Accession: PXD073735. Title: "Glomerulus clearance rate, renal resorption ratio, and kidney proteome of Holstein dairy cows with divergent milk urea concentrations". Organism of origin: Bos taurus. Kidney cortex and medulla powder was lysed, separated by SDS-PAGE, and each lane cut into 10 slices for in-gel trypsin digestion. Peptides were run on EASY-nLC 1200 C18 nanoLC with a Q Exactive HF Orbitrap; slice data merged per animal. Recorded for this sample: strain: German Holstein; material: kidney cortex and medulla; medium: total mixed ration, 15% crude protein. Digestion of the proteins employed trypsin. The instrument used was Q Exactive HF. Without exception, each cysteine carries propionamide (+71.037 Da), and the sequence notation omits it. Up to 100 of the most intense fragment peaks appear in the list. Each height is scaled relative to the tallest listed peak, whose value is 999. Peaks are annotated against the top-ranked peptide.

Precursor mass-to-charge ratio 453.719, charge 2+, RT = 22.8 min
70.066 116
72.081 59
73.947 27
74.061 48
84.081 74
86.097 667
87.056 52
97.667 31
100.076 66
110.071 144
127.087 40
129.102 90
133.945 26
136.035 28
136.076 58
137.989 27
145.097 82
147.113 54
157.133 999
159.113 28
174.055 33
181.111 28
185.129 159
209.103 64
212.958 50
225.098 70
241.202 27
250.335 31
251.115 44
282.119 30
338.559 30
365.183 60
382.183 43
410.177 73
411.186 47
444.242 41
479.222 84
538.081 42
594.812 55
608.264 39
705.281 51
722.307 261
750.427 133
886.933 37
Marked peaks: 84.081 [immonium K-NH3], 86.097 [immonium L/I], 87.056 [immonium N], 129.102 [y1-H2O], 147.113 [y1], 157.133 [a2], 185.129 [b2], 365.183 [y2], 411.186 [b4-NH3], 479.222 [y3], 608.264 [y4], 705.281 [y5-NH3], 722.307 [y5]
Likeliest peptide: AINENW[+31.9898]K [highly likely]
Molecular formula: C39H59N11O14; Explained intensity: 62%; Bonds covered: 5 of 6; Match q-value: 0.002; Protein match: Transcription factor A, mitochondrial (TFAM, Q0II87); Residues: 184-190; Neutral mass: 905.423 Da; Residues the ladder does not order: A1-I2